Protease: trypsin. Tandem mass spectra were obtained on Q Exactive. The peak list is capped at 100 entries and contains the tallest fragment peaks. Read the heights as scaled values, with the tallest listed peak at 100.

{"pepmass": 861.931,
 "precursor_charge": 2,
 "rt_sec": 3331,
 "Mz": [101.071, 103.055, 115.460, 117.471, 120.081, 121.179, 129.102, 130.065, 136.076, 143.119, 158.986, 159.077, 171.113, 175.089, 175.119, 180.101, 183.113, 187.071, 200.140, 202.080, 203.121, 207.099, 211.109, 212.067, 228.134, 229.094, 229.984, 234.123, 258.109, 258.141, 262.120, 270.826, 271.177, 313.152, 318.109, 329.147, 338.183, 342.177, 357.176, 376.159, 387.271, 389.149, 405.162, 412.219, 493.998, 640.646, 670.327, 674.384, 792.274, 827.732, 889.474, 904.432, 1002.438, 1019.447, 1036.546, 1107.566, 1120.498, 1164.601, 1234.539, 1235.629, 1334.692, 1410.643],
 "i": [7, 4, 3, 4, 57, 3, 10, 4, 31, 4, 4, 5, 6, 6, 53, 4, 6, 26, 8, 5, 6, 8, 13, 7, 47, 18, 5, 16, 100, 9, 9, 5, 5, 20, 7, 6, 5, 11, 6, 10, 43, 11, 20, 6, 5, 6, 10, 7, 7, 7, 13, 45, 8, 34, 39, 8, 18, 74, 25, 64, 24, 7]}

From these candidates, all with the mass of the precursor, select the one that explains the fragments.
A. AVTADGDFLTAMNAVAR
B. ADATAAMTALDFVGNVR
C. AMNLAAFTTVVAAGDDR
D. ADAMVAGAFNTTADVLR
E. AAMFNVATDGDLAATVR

D, i.e. ADAMVAGAFNTTADVLR.

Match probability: 99%
Peak annotations: y(1) +R 175.12; y(3) +VL 387.27; y(6) +TAD 674.38; y(8) +NT 889.47; y(9) +F 1036.55; y(10) +A 1107.57; y(11) +G 1164.60; y(12) +A 1235.63; y(13) +V 1334.69; b(2) +AD 187.07; b(3) +A 258.11; b(4) +M 389.15; y(2)-NH3 271.18; a(2) 159.08; internal-VA-CO 143.12; internal-VA 171.11; internal-VAG 228.13; internal-FN-CO 234.12; internal-FN 262.12; internal-DAM 318.11; immonium F 120.08